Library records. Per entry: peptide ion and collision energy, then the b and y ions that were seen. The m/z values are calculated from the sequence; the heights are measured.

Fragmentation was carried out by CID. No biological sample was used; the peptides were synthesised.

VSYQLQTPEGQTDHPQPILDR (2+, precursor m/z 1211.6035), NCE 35
- (478.230 30) [b4]
- (516.314 20) [y4]
- (591.314 30) [b5]
- (596.309 20) [y10 2+]
- (613.367 190) [y5]
- (688.849 10) [y12 2+]
- (719.372 50) [b6]
- (741.425 30) [y6]
- (792.868 20) [b14 2+]
- (801.897 40) [y14 2+]
- (820.420 130) [b7]
- (838.478 1000) [y7]
- (841.394 10) [b15 2+]
- (852.421 30) [y15 2+]
- (905.424 30) [b16 2+]
- (916.450 40) [y16 2+]
- (917.473 20) [b8]
- (953.950 50) [b17 2+]
- (972.992 140) [y17 2+]
- (975.537 700) [y8]
- (1010.492 20) [b18 2+]
- (1046.515 80) [b9]
- (1090.564 70) [y9]
- (1103.537 40) [b10]
- (1118.553 110) [y19 2+]
- (1162.069 60) [y20 2+]
- (1191.612 120) [y10]
- (1231.595 30) [b11]
- (1319.670 30) [y11]
- (1332.643 20) [b12]
- (1376.692 300) [y12]
- (1447.670 70) [b13]
- (1505.734 30) [y13]
- (1584.729 440) [b14]
- (1602.787 900) [y14]
- (1681.782 30) [b15]
- (1703.835 270) [y15]
- (1809.840 190) [b16]
- (1831.893 40) [y16]
- (1906.893 20) [b17]
- (1944.977 20) [y17]

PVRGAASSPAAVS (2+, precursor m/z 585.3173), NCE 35
- (205.118 10) [y2]
- (353.230 20) [b3]
- (444.245 50) [y5]
- (447.743 100) [b10 2+]
- (481.288 20) [b5]
- (483.262 840) [b11 2+]
- (531.277 20) [y6]
- (532.796 1000) [b12 2+]
- (552.325 40) [b6]
- (639.357 30) [b7]
- (726.389 90) [b8]
- (894.479 30) [b10]
- (965.516 130) [b11]

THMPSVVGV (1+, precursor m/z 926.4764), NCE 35
- (370.154 160) [b3]
- (373.245 10) [y4]
- (460.277 10) [y5]
- (554.239 20) [b5]
- (557.329 700) [y6]
- (653.308 400) [b6]
- (688.370 460) [y7]
- (752.376 1000) [b7]
- (809.397 260) [b8]
- (825.429 30) [y8]

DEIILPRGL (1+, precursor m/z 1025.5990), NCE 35
- (358.161 50) [b3]
- (442.277 70) [y4]
- (471.245 50) [b4]
- (555.361 40) [y5]
- (584.329 10) [b5]
- (668.445 50) [y6]
- (781.529 510) [y7]
- (837.483 110) [b7]
- (894.504 30) [b8]
- (910.572 1000) [y8]

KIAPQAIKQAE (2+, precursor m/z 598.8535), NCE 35
- (219.098 40) [y2]
- (242.186 80) [b2]
- (313.223 350) [b3]
- (330.190 50) [y6 2+]
- (347.156 100) [y3]
- (410.276 110) [b4]
- (425.779 20) [b8 2+]
- (442.745 170) [y8 2+]
- (475.251 690) [y4]
- (478.264 160) [y9 2+]
- (489.808 300) [b9 2+]
- (525.327 700) [b10 2+]
- (534.806 190) [y10 2+]
- (538.335 180) [b5]
- (588.335 130) [y5]
- (609.372 110) [b6]
- (659.372 170) [y6]
- (722.456 680) [b7]
- (787.431 20) [y7]
- (850.551 440) [b8]
- (884.484 1000) [y8]
- (955.521 520) [y9]
- (978.609 60) [b9]
- (1049.647 20) [b10]
- (1068.605 180) [y10]

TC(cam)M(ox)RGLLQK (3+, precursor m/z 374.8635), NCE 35
- (147.113 50) [y1]
- (262.086 100) [b2]
- (275.171 10) [y2]
- (283.115 20) [b4 2+]
- (311.625 10) [b5 2+]
- (357.735 80) [y6 2+]
- (368.167 70) [b6 2+]
- (388.255 70) [y3]
- (424.710 40) [b7 2+]
- (431.252 1000) [y7 2+]
- (488.739 30) [b8 2+]
- (501.340 20) [y4]
- (511.268 760) [y8 2+]
- (558.361 20) [y5]
- (735.328 10) [b6]
- (848.412 20) [b7]